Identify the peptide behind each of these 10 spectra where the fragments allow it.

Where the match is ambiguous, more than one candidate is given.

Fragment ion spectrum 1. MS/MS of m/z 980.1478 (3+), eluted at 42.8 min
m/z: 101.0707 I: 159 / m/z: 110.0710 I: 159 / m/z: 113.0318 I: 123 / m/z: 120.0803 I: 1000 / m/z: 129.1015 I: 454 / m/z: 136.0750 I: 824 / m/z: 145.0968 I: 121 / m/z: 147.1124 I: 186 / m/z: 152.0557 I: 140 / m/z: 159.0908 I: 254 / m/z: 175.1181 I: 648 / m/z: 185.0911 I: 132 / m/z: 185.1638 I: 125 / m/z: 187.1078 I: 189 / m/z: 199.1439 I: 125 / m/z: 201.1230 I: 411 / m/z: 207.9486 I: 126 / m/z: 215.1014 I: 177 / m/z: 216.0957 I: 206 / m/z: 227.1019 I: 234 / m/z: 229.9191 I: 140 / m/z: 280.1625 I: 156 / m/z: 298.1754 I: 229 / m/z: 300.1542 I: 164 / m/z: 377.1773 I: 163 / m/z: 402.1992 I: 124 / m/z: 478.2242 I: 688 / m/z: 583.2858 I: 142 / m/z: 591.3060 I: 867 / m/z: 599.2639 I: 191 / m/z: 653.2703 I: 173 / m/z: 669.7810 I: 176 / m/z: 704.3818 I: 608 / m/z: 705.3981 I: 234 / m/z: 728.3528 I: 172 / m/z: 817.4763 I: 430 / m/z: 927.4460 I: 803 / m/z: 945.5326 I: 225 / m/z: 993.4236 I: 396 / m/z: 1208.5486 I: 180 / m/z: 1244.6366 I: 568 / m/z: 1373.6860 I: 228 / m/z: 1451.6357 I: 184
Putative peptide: SQEEFFHTFNALLEGNQQIILTSDR with an M+1 precursor
Confidence: high
Monoisotopic mass: 2936.4305 Da
Explained peaks:
175.1181 → y1
377.1773 → y3
478.2242 → y4
591.3060 → y5
704.3818 → y6
817.4763 → y7
945.5326 → y8
1244.6366 → y11
1373.6860 → y12
216.0957 → b2
669.7810 → b11^2
1451.6357 → b12
300.1542 → int(LEG)
101.0707 → imm Q
110.0710 → imm H
120.0803 → imm F

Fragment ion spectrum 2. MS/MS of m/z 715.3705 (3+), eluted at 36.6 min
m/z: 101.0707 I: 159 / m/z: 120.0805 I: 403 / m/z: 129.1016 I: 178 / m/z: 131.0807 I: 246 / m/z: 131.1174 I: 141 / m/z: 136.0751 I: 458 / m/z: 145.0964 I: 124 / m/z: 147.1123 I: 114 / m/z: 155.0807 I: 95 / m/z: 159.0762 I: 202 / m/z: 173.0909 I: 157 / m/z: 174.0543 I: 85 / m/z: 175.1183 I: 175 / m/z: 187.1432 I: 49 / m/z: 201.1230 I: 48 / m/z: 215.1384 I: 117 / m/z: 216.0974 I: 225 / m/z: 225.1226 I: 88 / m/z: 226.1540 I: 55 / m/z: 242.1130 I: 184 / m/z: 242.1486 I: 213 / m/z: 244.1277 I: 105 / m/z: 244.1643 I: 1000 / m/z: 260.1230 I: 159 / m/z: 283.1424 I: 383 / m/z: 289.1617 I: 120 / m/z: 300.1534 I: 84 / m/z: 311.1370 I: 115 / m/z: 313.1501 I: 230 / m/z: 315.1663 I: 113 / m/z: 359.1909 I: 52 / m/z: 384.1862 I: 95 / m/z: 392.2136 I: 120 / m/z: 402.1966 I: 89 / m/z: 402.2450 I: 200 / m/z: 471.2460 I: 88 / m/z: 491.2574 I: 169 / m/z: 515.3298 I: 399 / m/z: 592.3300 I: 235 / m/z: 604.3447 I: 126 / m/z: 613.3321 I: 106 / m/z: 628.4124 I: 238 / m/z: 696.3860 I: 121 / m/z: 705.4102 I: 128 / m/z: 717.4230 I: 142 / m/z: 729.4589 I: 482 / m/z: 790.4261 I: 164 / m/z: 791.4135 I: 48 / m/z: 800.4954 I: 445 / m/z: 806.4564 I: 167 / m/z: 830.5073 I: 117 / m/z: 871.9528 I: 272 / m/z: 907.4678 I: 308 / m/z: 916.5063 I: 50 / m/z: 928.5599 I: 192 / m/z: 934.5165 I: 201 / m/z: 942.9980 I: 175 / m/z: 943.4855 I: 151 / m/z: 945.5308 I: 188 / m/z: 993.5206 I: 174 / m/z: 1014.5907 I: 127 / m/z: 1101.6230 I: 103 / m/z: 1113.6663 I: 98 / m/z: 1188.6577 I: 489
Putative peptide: SATAAYQEVTATQATLLINR with a sodium ion in place of a proton (+21.982 Da); the site is not settled
Confidence: high
Explained peaks:
175.1183 → y1
289.1617 → y2
402.2450 → y3
515.3298 → y4
628.4124 → y5
729.4589 → y6
800.4954 → y7
928.5599 → y8
790.4261 → y14^2
871.9528 → y15^2
907.4678 → y16^2
942.9980 → y17^2
993.5206 → y18^2
159.0762 → b2
260.1230 → b3
402.1966 → b5
242.1130 → b3-H2O
313.1501 → b4-H2O
384.1862 → b5-H2O
131.0807 → a2
145.0964 → int(AT-CO)
155.0807 → int(AT-H2O)
173.0909 → int(AT)
187.1432 → int(TL-CO)
201.1230 → int(VT)
215.1384 → int(TL)
244.1277 → int(ATA)
315.1663 → int(ATAA)
101.0707 → imm Q
136.0751 → imm Y

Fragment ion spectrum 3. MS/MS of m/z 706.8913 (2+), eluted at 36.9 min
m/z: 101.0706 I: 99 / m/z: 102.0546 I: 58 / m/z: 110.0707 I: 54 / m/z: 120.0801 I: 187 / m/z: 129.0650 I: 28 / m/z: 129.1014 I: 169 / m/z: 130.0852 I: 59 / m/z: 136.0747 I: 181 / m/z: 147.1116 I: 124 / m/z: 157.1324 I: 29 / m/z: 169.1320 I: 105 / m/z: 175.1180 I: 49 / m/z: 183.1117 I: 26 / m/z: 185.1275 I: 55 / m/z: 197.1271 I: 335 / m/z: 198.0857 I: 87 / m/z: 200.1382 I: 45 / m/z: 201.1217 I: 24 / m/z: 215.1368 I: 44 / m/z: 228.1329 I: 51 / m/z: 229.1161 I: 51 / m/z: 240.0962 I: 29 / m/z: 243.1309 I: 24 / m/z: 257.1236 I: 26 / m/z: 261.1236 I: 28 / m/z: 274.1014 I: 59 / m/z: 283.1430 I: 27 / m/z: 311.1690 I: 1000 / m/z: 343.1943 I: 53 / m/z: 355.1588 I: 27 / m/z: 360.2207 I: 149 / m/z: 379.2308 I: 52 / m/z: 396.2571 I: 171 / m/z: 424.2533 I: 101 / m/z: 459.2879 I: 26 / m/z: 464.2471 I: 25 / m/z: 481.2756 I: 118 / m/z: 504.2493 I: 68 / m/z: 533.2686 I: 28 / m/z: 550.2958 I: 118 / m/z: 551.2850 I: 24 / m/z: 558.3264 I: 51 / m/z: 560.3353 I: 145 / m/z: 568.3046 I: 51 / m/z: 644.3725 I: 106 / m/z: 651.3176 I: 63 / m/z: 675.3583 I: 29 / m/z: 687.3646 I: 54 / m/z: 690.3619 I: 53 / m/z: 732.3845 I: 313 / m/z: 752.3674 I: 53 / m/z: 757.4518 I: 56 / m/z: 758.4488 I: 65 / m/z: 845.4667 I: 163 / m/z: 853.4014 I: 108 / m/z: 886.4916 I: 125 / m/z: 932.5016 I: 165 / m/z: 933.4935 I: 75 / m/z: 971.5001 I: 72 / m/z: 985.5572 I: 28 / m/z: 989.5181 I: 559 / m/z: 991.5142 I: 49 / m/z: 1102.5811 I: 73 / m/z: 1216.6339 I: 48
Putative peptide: [Delta:H(2)C(2)]-IGNLGSLGDTVNVK
Confidence: high
Monoisotopic mass: 1411.7671 Da
Precursor error: +0.7 ppm
Explained peaks:
147.1116 → y1
360.2207 → y3
459.2879 → y4
560.3353 → y5
675.3583 → y6
732.3845 → y7
845.4667 → y8
932.5016 → y9
989.5181 → y10
1216.6339 → y12
197.1271 → b2
311.1690 → b3
424.2533 → b4
481.2756 → b5
568.3046 → b6
129.1014 → y1-H2O
130.0852 → y1-NH3
343.1943 → y3-NH3
971.5001 → y10-H2O
464.2471 → b5-NH3
550.2958 → b6-H2O
551.2850 → b6-NH3
169.1320 → a2
396.2571 → a4
183.1117 → int(SL-H2O)
200.1382 → int(NL-CO)
201.1217 → int(SL)
228.1329 → int(NL)
274.1014 → int(GDT)

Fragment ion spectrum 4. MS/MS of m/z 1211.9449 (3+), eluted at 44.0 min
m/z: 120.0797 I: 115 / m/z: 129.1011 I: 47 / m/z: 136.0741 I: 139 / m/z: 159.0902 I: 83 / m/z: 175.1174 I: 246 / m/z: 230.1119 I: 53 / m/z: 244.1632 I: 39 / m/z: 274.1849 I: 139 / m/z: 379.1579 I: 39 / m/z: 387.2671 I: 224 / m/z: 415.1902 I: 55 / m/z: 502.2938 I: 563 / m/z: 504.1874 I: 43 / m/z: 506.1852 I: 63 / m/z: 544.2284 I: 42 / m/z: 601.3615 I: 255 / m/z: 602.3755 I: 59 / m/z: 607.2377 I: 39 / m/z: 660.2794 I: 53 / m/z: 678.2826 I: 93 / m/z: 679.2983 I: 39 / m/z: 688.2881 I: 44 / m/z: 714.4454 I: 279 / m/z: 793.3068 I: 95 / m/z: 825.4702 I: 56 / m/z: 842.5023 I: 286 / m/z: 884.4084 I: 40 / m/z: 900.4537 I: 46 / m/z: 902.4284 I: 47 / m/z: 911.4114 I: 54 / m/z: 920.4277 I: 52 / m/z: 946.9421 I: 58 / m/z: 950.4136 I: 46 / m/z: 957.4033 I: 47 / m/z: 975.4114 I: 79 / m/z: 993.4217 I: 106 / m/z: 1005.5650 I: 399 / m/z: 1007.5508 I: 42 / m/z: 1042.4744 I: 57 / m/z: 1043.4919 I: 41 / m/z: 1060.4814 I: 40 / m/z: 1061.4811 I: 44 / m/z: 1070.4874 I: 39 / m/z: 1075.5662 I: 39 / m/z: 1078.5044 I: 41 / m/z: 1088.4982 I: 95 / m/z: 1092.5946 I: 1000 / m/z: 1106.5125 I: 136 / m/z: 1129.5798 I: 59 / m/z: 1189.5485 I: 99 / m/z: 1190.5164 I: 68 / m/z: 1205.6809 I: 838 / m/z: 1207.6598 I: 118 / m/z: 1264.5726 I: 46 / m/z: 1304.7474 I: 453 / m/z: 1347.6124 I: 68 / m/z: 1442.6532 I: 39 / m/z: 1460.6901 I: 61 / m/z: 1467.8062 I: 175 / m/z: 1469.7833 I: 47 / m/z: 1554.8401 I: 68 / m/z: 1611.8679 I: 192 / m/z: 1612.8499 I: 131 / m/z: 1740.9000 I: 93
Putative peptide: WTSM[Oxidation]GVDSLLTGTITQNAEGSYVISYQLVDIVR with an M+1 precursor
Confidence: high
Runners-up: W[Oxidation]TSMGVDSLLTGTITQNAEGSYVISYQLVDIVR with an M+1 precursor, very low
Same sequence; the site is what is uncertain.
Monoisotopic mass: 3631.8080 Da
Explained peaks (first sequence):
175.1174 → y1
274.1849 → y2
387.2671 → y3
502.2938 → y4
601.3615 → y5
714.4454 → y6
842.5023 → y7
1005.5650 → y8
1092.5946 → y9
1205.6809 → y10
1304.7474 → y11
1467.8062 → y12
1554.8401 → y13
1611.8679 → y14
1740.9000 → y15
678.2826 → b6
793.3068 → b7
993.4217 → b9
1106.5125 → b10
1264.5726 → b12
825.4702 → y7-NH3
1075.5662 → y9-NH3
504.1874 → b4-H2O
660.2794 → b6-H2O
975.4114 → b9-H2O
1088.4982 → b10-H2O
1189.5485 → b11-H2O
1347.6124 → b13-H2O
1460.6901 → b14-H2O
230.1119 → int(TQ)
379.1579 → int(SYQ)
415.1902 → int(TQNA)
136.0741 → imm Y
159.0902 → imm W

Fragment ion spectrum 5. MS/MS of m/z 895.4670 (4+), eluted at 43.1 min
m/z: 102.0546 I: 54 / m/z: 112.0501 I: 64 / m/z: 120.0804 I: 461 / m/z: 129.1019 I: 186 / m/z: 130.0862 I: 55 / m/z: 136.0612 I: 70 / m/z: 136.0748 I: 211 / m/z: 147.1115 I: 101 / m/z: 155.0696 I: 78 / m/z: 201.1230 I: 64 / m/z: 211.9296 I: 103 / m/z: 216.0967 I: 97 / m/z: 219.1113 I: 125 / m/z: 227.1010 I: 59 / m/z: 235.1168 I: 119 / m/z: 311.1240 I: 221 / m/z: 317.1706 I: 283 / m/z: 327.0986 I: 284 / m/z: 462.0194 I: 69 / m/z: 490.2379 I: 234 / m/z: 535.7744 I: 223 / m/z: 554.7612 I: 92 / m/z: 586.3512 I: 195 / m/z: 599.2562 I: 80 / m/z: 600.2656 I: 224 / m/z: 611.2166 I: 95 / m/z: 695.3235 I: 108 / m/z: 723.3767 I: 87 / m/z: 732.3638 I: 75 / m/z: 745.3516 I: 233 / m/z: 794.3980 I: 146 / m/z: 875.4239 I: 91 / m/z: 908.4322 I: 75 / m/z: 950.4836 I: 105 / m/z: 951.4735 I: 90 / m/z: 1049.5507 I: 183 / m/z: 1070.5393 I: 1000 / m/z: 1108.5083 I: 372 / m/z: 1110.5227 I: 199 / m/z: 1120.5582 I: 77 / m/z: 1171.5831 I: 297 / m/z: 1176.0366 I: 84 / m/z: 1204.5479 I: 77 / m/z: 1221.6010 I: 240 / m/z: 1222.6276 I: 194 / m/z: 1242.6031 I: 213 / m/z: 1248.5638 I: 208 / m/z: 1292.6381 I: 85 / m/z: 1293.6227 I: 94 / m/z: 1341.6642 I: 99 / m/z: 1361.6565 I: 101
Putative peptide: HPFANQVNAEIANTLGAEIVFVATPGTDNPTQLK with an M+1 precursor
Confidence: moderate
Runners-up: HPFANQVNAEIAN[Deamidated]TLGAEIVFVATPGTDNPTQLK, very low
Deamidation and a 13C precursor both add about 1 Da.
Explained peaks (first sequence):
147.1115 → y1
586.3512 → y5
1070.5393 → y10
535.7744 → y10^2
1171.5831 → y11
1242.6031 → y12
235.1168 → b2
695.3235 → b6
794.3980 → b7
908.4322 → b8
490.2379 → b9^2
1108.5083 → b10
554.7612 → b10^2
1221.6010 → b11
1292.6381 → b12
129.1019 → y1-H2O
130.0862 → y1-NH3
1204.5479 → b11-NH3
745.3516 → b14-H2O^2
216.0967 → int(NT)
219.1113 → int(FA)
102.0546 → imm E
120.0804 → imm F

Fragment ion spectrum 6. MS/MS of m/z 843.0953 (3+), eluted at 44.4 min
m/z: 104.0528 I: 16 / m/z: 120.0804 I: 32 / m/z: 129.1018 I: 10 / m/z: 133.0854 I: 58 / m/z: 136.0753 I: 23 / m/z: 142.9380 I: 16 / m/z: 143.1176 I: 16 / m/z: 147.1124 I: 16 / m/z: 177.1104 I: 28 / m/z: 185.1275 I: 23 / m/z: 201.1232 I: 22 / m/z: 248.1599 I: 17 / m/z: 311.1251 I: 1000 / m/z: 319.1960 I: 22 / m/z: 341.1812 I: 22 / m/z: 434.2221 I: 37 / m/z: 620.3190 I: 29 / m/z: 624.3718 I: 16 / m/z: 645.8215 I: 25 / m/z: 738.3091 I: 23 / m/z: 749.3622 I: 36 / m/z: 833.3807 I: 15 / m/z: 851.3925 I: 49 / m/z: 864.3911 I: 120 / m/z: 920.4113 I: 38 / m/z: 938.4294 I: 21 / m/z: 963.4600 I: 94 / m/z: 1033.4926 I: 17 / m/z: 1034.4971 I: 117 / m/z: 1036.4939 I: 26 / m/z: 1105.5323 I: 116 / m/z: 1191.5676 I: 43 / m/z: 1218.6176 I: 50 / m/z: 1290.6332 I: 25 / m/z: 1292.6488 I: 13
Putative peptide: LGMDSYAISIGTVIAAVDESVDATK with an M+1 precursor
Confidence: very high
Monoisotopic mass: 2525.2571 Da
Explained peaks:
147.1124 → y1
248.1599 → y2
319.1960 → y3
434.2221 → y4
620.3190 → y6
749.3622 → y7
864.3911 → y8
963.4600 → y9
1034.4971 → y10
1105.5323 → y11
1218.6176 → y12
738.3091 → b7
851.3925 → b8
938.4294 → b9
129.1018 → y1-H2O
833.3807 → b8-H2O
920.4113 → b9-H2O
1033.4926 → b10-H2O
1191.5676 → b12-H2O
1290.6332 → b13-H2O
143.1176 → a2
185.1275 → int(AI)
201.1232 → int(IS)
104.0528 → imm M
136.0753 → imm Y

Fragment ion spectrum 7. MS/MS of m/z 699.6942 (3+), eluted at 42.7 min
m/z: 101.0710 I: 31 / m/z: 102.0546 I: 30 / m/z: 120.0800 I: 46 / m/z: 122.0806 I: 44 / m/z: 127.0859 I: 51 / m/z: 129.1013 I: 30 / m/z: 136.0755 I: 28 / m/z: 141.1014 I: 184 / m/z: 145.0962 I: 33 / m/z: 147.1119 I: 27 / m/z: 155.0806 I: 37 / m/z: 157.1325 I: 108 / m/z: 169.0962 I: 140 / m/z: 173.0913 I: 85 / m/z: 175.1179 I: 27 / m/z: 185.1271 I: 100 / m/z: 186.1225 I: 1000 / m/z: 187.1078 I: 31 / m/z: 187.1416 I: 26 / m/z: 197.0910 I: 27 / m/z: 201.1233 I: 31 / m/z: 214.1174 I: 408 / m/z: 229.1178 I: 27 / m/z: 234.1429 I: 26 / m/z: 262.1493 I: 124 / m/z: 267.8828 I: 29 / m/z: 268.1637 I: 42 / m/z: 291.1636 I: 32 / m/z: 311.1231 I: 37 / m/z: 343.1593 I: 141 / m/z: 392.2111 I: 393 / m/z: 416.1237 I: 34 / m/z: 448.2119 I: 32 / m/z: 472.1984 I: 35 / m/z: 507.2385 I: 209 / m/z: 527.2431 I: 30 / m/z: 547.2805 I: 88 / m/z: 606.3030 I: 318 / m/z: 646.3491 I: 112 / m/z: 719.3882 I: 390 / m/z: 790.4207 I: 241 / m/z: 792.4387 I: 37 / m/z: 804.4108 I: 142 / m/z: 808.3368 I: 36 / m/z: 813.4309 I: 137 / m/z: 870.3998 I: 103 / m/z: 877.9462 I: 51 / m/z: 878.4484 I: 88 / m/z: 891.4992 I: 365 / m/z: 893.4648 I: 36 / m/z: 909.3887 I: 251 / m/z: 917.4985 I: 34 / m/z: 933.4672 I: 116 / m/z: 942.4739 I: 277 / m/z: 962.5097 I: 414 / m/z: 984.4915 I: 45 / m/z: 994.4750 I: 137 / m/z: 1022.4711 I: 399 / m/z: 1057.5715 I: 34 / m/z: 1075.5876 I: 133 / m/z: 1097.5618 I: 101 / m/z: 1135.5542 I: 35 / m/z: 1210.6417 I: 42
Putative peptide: none found

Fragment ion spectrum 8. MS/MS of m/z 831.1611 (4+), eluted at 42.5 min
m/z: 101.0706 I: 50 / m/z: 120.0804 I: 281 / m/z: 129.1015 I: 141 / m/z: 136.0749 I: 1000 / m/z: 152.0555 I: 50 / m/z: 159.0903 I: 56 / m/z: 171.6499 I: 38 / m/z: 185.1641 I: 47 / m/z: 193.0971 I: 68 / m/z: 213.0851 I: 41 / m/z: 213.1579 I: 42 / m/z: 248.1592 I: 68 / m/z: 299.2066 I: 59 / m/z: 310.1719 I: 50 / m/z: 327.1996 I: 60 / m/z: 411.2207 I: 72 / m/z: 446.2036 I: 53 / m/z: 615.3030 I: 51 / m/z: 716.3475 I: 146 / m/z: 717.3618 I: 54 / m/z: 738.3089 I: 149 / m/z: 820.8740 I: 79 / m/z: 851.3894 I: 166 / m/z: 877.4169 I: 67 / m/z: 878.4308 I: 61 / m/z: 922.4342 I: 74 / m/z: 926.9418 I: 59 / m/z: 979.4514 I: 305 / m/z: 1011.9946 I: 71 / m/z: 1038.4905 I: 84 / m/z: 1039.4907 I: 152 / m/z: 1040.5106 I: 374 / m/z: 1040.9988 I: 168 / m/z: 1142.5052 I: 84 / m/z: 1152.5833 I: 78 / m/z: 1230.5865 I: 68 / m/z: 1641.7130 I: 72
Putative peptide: M[Oxidation]VAQYEIAGYVGGLVLGTDHSAENITGFYTK with an M+1 precursor
Confidence: very high
Monoisotopic mass: 3319.6071 Da
Explained peaks:
248.1592 → y2
411.2207 → y3
615.3030 → y5
716.3475 → y6
1230.5865 → y11
820.8740 → y15^2
877.4169 → y16^2
926.9418 → y17^2
1011.9946 → y19^2
1040.5106 → y20^2
446.2036 → b4
738.3089 → b6
851.3894 → b7
922.4342 → b8
979.4514 → b9
1142.5052 → b10
129.1015 → y1-H2O
185.1641 → int(LV-CO)
213.1579 → int(LV)
327.1996 → int(VGGL)
101.0706 → imm Q
120.0804 → imm F
136.0749 → imm Y

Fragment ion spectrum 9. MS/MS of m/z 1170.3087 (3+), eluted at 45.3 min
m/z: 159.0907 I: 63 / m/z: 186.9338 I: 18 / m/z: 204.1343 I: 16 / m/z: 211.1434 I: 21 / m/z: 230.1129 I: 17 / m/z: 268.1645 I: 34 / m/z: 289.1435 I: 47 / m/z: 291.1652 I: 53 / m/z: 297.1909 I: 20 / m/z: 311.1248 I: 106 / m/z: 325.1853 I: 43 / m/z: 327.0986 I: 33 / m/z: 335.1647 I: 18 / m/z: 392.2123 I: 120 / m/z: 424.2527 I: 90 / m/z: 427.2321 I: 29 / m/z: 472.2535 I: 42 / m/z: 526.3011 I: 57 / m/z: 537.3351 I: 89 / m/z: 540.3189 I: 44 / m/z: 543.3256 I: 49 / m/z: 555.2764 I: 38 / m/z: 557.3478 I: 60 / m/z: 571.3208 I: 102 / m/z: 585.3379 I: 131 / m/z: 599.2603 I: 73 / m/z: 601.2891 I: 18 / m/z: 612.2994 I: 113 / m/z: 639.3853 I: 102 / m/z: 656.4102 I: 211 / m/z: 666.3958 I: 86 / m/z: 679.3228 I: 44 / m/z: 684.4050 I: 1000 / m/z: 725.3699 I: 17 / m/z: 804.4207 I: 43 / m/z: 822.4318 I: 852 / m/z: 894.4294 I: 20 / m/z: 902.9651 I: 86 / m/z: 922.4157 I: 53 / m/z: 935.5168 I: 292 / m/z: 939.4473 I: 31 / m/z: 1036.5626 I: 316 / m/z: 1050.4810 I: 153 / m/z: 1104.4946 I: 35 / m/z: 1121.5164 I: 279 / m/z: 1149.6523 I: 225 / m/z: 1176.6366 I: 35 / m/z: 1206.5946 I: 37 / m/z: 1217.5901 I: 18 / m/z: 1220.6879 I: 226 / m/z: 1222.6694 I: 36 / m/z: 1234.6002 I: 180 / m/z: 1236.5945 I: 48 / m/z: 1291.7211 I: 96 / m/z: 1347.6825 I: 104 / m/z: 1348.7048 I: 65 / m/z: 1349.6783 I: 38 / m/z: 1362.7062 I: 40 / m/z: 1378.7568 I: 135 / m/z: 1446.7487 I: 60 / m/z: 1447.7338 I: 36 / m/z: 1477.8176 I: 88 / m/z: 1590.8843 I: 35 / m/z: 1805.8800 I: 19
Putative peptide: LFGGPLVPFTFWGWQAIIVSAAITLPLGYTSGK with an M+1 precursor
Confidence: very high
Monoisotopic mass: 3506.9006 Da
Explained peaks:
204.1343 → y2
291.1652 → y3
392.2123 → y4
555.2764 → y5
612.2994 → y6
725.3699 → y7
822.4318 → y8
935.5168 → y9
1036.5626 → y10
1149.6523 → y11
1220.6879 → y12
1291.7211 → y13
1378.7568 → y14
1477.8176 → y15
1590.8843 → y16
472.2535 → b5
585.3379 → b6
684.4050 → b7
1176.6366 → b11
1362.7062 → b12
804.4207 → y8-H2O
666.3958 → b7-H2O
656.4102 → a7
211.1434 → int(PL)
230.1129 → int(SAA)
268.1645 → int(GPL)
325.1853 → int(GGPL)
679.3228 → int(PFTFW)
159.0907 → imm W

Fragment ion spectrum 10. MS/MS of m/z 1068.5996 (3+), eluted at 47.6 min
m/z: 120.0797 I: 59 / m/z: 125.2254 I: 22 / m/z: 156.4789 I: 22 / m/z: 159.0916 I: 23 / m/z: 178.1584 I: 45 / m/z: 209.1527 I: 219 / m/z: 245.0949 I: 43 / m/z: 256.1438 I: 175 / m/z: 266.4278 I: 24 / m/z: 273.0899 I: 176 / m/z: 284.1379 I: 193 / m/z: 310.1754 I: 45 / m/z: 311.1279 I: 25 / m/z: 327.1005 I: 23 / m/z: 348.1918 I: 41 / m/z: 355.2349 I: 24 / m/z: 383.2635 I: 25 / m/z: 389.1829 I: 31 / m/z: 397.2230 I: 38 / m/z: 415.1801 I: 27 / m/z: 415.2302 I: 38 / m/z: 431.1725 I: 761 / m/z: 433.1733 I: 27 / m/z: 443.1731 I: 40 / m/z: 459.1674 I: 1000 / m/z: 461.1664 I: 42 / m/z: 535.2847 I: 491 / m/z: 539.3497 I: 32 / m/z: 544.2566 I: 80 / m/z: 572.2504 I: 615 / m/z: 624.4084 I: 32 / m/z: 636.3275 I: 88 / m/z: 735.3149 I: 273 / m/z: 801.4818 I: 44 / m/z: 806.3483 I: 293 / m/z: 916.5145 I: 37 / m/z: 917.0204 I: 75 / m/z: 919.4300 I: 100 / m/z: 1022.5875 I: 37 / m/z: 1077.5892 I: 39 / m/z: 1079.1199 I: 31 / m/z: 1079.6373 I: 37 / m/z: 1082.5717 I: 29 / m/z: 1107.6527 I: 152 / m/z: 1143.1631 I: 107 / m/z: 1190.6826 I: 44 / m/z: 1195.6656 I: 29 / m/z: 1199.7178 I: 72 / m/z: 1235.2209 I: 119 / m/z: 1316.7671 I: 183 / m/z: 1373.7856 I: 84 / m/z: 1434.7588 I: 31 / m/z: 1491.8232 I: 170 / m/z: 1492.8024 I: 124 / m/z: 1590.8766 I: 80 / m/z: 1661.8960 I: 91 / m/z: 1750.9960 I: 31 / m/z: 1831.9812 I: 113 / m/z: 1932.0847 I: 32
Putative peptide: [Formyl]-M[Oxidation]PWIYAIAGLLVGIAVGMLIARLTTPQYK
Confidence: moderate
Runners-up: [Formyl]-MP[Oxidation]WIYAIAGLLVGIAVGMLIARLTTPQYK, very low
Same sequence; the site is what is uncertain.
Explained peaks (first sequence):
310.1754 → y2
535.2847 → y4
636.3275 → y5
1077.5892 → y9
1190.6826 → y10
1491.8232 → y13
1590.8766 → y14
916.5145 → y17^2
1022.5875 → y19^2
1079.1199 → y20^2
1107.6527 → y21^2
1143.1631 → y22^2
1199.7178 → y23^2
1235.2209 → y24^2
1316.7671 → y25^2
273.0899 → b2
459.1674 → b3
572.2504 → b4
735.3149 → b5
806.3483 → b6
919.4300 → b7
245.0949 → a2
431.1725 → a3
544.2566 → a4
256.1438 → int(PW-CO)
284.1379 → int(PW)
348.1918 → int(IYA)
383.2635 → int(GLLV)
397.2230 → int(PWI)
159.0916 → imm W
917.0204 → y17^2+i

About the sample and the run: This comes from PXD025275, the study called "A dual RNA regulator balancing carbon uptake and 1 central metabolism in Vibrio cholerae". The sample was sourced from Vibrio cholerae O1 biovar El Tor str. N16961. The peptides come from proteins digested with trypsin. Instrument = Q Exactive Plus; fragmentation = HCD.